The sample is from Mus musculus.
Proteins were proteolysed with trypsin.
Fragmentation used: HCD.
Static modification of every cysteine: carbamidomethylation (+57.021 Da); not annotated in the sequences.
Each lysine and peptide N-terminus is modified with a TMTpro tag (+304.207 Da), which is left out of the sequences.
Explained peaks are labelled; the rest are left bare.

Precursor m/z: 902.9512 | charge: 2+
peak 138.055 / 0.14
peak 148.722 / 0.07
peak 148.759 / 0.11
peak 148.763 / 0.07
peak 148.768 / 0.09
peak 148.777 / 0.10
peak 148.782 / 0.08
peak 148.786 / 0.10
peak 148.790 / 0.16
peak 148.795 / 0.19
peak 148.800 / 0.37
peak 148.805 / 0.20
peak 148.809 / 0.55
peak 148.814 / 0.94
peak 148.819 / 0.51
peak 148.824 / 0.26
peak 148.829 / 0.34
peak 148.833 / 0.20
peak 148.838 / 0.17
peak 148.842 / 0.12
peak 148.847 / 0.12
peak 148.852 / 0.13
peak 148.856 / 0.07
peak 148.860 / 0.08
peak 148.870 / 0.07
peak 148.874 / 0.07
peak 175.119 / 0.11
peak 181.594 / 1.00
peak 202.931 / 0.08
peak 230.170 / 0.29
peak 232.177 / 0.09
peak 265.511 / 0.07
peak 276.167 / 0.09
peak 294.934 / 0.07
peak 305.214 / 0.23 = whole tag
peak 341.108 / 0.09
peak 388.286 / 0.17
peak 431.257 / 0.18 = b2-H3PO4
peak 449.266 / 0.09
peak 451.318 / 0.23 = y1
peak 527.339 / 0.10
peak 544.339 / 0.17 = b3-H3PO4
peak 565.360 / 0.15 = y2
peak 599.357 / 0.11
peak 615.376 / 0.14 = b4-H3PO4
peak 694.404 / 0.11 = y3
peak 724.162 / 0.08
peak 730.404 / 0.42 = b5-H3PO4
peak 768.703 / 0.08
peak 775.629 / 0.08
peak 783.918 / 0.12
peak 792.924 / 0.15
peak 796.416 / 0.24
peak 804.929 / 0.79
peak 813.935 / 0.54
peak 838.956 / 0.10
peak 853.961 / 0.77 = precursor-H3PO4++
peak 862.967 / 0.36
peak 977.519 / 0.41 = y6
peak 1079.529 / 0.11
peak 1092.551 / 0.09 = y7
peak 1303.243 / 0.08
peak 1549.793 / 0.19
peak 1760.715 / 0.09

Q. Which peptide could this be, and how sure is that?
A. GS(ph)LADGPEENK (99%)

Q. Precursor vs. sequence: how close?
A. Theory gives m/z 902.9523; the error is then -1.3 ppm.

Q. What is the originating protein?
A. Myosin light chain kinase 3 (Mylk3, Q3UIZ8), residues 154 to 164.

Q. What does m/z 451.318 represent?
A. m/z 451.318 = y1; the last residue (K), charge 1+.